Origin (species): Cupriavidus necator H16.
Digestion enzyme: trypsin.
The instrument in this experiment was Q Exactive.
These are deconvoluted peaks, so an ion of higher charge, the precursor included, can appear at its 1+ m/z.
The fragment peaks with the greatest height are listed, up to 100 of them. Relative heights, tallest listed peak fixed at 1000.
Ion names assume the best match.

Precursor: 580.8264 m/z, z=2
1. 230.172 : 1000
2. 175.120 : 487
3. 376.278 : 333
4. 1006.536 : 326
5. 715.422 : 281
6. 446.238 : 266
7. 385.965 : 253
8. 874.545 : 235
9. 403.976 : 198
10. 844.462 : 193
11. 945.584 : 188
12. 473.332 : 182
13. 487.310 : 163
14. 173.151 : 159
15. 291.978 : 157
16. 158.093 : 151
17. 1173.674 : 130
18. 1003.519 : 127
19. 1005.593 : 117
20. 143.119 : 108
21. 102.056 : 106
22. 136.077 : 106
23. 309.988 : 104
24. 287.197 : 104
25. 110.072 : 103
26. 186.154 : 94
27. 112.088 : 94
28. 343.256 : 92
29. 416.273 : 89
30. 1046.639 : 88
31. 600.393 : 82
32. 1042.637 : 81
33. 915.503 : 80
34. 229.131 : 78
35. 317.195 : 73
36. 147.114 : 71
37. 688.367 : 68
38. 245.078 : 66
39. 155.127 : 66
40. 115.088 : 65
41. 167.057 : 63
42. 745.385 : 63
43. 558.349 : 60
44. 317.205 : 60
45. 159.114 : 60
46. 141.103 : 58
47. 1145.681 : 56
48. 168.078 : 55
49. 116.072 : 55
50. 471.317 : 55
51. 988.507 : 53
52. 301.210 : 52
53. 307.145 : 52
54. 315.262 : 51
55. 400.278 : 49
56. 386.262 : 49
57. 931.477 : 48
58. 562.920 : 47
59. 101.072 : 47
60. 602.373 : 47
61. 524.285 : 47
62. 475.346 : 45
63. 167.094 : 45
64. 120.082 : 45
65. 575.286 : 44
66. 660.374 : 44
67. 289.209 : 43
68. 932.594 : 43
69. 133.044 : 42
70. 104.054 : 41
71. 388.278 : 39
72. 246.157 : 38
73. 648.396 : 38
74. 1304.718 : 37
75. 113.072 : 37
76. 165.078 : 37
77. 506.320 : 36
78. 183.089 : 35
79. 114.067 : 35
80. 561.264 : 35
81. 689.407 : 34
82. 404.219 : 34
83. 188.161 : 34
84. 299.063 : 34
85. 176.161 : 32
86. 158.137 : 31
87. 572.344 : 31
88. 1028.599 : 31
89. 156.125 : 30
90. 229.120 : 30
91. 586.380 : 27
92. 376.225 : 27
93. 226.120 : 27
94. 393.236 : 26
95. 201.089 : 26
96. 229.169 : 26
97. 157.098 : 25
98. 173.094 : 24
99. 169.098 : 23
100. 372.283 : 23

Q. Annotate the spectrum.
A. 175.120 [y1 +R] | 246.157 [y2 +A] | 317.195 [y3 +A] | 446.238 [y4 +E] | 561.264 [y5 +D] | 745.385 [y7 +AL] | 317.205 [b1 +[TMT6plex]-S] | 416.273 [b2 +V] | 487.310 [b3 +A] | 600.393 [b4 +L] | 715.422 [b5 +D] | 844.462 [b6 +E] | 915.503 [b7 +A] | 158.093 [y1-NH3] | 229.131 [y2-NH3] | 289.209 [a1] | 388.278 [a2] | 102.056 [Imm-E] | 112.088 [Imm-R-NH3] | 230.172 [cleaved tag]

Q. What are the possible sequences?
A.
#1 [TMT6plex]-SVALDEAAR [99%]

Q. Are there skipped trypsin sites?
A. No missed cleavages.